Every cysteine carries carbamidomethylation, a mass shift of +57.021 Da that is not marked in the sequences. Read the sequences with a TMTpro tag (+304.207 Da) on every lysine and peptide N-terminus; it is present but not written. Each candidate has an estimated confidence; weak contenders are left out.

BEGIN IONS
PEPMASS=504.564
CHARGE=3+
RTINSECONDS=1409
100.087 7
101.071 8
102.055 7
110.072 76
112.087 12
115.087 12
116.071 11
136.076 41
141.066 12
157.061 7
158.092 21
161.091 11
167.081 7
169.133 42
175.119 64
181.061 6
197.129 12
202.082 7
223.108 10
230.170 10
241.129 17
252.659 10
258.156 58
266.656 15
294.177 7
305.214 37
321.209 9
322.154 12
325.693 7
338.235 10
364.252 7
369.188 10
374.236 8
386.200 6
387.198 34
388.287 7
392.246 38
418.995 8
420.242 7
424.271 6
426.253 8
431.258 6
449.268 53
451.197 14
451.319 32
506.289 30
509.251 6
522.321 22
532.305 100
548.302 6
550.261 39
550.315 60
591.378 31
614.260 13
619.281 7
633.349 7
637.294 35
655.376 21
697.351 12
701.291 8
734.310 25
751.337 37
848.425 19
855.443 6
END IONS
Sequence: SGTM[+15.9949]NSYEM[+15.9949]R
P(correct): 99%
Could also be: none found
Molecular formula: C54[13C]7H99N15[15N]2O23S2
Matched intensity: 57%
Backbone bonds with an ion: 9 of 9
Protein: Calpain-2 catalytic subunit (CAPN2, P17655)
Annotation: 175.119 -> y1, 322.154 -> y2, 451.197 -> y3, 614.260 -> y4, 701.291 -> y5, 392.246 -> b1, 449.268 -> b2, 550.315 -> b3, 697.351 -> b4, 158.092 -> y1-17, 258.156 -> y2-64, 387.198 -> y3-64, 550.261 -> y4-64, 637.294 -> y5-64, 751.337 -> y6-64, 431.258 -> b2-18, 532.305 -> b3-18, 633.349 -> b4-64, 364.252 -> a1, 522.321 -> a3, 102.055 -> immonium E, 112.087 -> immonium R-17, 136.076 -> immonium Y, 305.214 -> tag ion

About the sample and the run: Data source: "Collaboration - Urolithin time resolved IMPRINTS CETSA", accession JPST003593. Taxon: Homo sapiens. The sample: strain: HEK293; material: cells; fraction: 2. Enzyme: trypsin. MS instrument: Q Exactive | fragmentation: HCD.